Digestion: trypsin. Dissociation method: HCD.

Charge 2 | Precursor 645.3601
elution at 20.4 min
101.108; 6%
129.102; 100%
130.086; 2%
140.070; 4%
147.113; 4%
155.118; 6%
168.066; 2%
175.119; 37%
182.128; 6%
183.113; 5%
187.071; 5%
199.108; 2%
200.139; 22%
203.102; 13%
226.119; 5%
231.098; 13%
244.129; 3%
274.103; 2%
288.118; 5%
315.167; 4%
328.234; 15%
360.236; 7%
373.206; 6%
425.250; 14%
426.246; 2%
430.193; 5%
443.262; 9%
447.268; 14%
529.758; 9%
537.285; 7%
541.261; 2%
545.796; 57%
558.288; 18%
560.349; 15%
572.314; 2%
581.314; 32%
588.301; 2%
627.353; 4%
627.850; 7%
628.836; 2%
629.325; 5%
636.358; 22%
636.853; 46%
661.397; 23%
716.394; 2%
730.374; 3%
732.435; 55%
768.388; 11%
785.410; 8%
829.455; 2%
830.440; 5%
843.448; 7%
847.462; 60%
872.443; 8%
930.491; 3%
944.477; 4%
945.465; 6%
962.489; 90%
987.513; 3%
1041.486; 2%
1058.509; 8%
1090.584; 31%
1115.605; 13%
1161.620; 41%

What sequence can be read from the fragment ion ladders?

A precursor at m/z 645.3601 with charge 2+ means a neutral mass of 1288.706 Da.

y ions, from the C-terminus, starting at water plus a proton (19.018):
y1 175.119: +156.101 = R
y3 360.236: +185.117 = tentatively G + K, order unknown
y4 447.268: +87.032 = S
y5 560.349: +113.081 = L/I
y6 661.397: +101.048 = T
y7 732.435: +71.038 = A
y8 847.462: +115.027 = D
y9 962.489: +115.027 = D
y10 1090.584: +128.095 = K
y11 1161.620: +71.036 = A
Interval from the last y ion to the full peptide (MH+): 128.09 = K

b series read N-terminus first; origin at a proton (1.007):
b2 200.139: +199.132 = tentatively A + K, order unknown
b3 328.234: +128.095 = K
b4 443.262: +115.028 = D
b5 558.288: +115.026 = D
b6 629.325: +71.037 = A
b7 730.374: +101.049 = T
b8 843.448: +113.074 = L/I
b9 930.491: +87.043 = S
b10 987.513: +57.022 = G
b11 1115.605: +128.092 = K
Subtract the last b ion from the whole peptide (MH+, less water): 156.10 = R

KAKDDATLSGKR is the matched peptide, and its calculated mass is 1288.710 Da. The ladders do not distinguish L from I.

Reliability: very high
Identified fragments: a1 = 101.11 | y1 = 175.12 | b2-H2O = 182.13 | b2-NH3 = 183.11 | internal DA = 187.07 | b2 = 200.14 | internal KD = 244.13 | internal DAT = 288.12 | b6(2+) = 315.17 | b3 = 328.23 | y3 = 360.24 | internal ATLS = 373.21 | b4-H2O = 425.25 | internal AKDD = 430.19 | b4 = 443.26 | y4 = 447.27 | y10-NH3(2+) = 537.29 | b5-NH3 = 541.26 | y10(2+) = 545.80 | b5 = 558.29 | y5 = 560.35 | y11-H2O(2+) = 572.31 | y11(2+) = 581.31 | b6 = 629.33 | precursor-H2O(2+) = 636.36 | precursor-NH3(2+) = 636.85 | y6 = 661.40 | b7 = 730.37 | y7 = 732.44 | y8-H2O = 829.46 | y8-NH3 = 830.44 | b8 = 843.45 | y8 = 847.46 | b9 = 930.49 | y9-H2O = 944.48 | y9-NH3 = 945.47 | y9 = 962.49 | b10 = 987.51 | y10 = 1090.58 | b11 = 1115.61 | y11 = 1161.62